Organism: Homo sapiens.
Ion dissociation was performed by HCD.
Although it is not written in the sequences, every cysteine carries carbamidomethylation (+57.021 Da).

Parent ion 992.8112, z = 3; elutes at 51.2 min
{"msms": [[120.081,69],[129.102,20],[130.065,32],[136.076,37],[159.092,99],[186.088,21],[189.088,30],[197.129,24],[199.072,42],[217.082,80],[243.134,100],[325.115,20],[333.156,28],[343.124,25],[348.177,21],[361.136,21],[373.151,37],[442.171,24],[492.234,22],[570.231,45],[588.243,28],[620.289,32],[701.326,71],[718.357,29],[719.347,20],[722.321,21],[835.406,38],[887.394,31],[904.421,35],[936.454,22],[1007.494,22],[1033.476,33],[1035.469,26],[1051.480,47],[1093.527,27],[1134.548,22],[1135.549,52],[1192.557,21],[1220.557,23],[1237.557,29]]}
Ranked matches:
  QGFGSQLGEFWLGNDNIHALTAQGSSEL - fairly confident, 90%
PTMs: none
Theoretical neutral mass: 2975.4050 Da
Precursor error: +2.3 ppm
Backbone bonds with an ion: 9 of 27
Protein's organism: Homo sapiens
Peak annotations: 243.134 = y2-H2O, 159.092 = immonium W, 217.082 = int(SE), 701.326 = b7-NH3, 120.081 = immonium F, 1051.480 = b10, 199.072 = int(SE-H2O), 373.151 = b4-NH3, 904.421 = b9, 1033.476 = b10-H2O, 620.289 = y6, 887.394 = b9-NH3, 189.088 = int(SE-CO), 1237.557 = b11, 718.357 = b7, 588.243 = b6-NH3, 333.156 = b3, 1220.557 = b11-NH3, 1134.548 = b21-H2O++, 492.234 = y5, 348.177 = y3, 186.088 = b2, 361.136 = int(GSSE), 719.347 = y14-H2O++